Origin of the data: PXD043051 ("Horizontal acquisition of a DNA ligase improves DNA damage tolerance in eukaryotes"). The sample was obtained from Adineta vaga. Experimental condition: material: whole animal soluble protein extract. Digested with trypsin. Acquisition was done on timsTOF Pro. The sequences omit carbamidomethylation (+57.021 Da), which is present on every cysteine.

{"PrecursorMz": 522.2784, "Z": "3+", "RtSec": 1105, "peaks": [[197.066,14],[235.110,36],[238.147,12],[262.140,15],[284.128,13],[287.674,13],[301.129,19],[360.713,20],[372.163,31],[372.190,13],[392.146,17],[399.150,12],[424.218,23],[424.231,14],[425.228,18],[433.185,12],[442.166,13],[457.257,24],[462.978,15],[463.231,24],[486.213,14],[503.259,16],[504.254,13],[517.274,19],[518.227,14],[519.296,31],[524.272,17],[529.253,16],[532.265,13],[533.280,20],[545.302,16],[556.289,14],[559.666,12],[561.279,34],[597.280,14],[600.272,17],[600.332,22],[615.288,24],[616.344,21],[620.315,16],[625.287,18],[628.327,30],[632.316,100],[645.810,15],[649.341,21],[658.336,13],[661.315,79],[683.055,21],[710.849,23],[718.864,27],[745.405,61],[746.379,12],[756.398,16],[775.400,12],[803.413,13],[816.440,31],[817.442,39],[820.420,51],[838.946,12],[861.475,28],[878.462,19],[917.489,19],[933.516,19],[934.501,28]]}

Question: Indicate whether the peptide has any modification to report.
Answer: No modification to report.

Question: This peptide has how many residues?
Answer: The peptide is 13 residues long.

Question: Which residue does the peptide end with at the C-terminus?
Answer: That is lysine (K).

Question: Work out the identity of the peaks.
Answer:
  424.218 y3
  561.279 y4
  632.316 y5
  745.405 y6
  816.440 y7
  917.489 y8
  718.864 y12^2+
  519.296 b4
  820.420 b7
  933.516 b8
  615.288 y5-NH3
  645.810 y11-H2O^2+
  392.146 int. DFE
  486.213 int. AHYN

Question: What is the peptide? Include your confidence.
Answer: KKDFETALAHYNK
Confidence: 0.99

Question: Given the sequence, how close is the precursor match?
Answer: Calculated m/z 522.2755 implies an error of +5.6 ppm.

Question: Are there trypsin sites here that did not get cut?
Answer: 2; cleavage was missed after K1 and K2.

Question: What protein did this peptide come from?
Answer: Stress-induced-phosphoprotein 1 (EDS130_LOCUS8886, A0A813YE91, Adineta ricciae), residues 257 to 269 (other genes whose proteins hold it: 1).

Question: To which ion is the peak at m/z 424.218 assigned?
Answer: m/z 424.218, ion y3, the last 3 residues (YNK), charge 1+.